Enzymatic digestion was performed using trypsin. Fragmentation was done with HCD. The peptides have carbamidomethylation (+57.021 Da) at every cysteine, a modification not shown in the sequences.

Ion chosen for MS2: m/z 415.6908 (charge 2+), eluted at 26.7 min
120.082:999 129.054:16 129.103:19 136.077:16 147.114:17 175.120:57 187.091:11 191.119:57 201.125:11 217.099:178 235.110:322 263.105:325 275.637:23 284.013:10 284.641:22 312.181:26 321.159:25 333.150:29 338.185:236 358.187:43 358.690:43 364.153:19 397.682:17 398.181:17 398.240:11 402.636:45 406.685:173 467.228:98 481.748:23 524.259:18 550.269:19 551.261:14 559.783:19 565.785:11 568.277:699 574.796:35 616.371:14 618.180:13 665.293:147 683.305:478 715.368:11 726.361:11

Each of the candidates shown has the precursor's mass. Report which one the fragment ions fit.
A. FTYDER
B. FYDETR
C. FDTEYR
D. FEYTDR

C fits best.

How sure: near certain, 98%
Peak labels:
* 120.082 = immonium F
* 136.077 = immonium Y
* 175.120 = y1
* 235.110 = a2
* 263.105 = b2
* 275.637 = y4-H2O²⁺
* 284.641 = y4²⁺
* 321.159 = y2-NH3
* 333.150 = y5-H2O²⁺
* 338.185 = y2
* 364.153 = b3
* 406.685 = prec-H2O²⁺
* 467.228 = y3
* 550.269 = y4-H2O
* 568.277 = y4
* 665.293 = y5-H2O
* 683.305 = y5